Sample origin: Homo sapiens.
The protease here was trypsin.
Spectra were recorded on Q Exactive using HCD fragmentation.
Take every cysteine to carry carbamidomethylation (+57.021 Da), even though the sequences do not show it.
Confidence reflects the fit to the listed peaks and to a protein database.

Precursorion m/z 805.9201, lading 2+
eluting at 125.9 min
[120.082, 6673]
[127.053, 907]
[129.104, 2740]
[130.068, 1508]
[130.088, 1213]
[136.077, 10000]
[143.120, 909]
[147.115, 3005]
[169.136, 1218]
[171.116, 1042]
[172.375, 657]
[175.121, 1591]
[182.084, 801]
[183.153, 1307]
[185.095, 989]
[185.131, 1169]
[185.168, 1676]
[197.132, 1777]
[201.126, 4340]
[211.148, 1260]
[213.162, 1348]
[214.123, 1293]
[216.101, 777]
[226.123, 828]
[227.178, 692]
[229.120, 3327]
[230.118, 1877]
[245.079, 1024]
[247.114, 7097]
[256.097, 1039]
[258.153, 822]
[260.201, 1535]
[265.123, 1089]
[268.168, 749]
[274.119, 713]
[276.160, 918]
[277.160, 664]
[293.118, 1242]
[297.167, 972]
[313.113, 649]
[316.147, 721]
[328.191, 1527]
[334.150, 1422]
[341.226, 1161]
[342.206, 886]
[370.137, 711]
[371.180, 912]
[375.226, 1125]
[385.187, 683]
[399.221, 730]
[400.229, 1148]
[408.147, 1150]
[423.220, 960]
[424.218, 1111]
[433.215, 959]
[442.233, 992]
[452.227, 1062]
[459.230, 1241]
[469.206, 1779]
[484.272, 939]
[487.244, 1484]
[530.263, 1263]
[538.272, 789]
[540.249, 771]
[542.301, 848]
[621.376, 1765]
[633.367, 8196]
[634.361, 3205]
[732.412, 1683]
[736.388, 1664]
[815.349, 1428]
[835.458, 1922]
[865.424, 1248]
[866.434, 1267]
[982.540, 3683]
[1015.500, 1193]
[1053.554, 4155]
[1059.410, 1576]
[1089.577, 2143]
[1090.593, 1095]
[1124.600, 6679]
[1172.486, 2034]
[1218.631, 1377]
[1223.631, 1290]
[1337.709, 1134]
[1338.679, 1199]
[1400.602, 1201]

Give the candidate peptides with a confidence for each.
GSEGGVAAFVDFVDIK [0.99]

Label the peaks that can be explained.
147.115: y1 +K
260.201: y2 +I
375.226: y3 +D
736.388: y6 +DFV
835.458: y7 +V
982.540: y8 +F
1053.554: y9 +A
1124.600: y10 +A
1337.709: y13 +GGV
129.104: y1-H2O
130.088: y1-NH3
256.097: b3-H2O
313.113: b4-H2O
370.137: b5-H2O
469.206: b6-H2O
540.249: b7-H2O
120.082: immonium F

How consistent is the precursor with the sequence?
The calculated m/z equals 805.9067; accordingly, the error equals +16.7 ppm.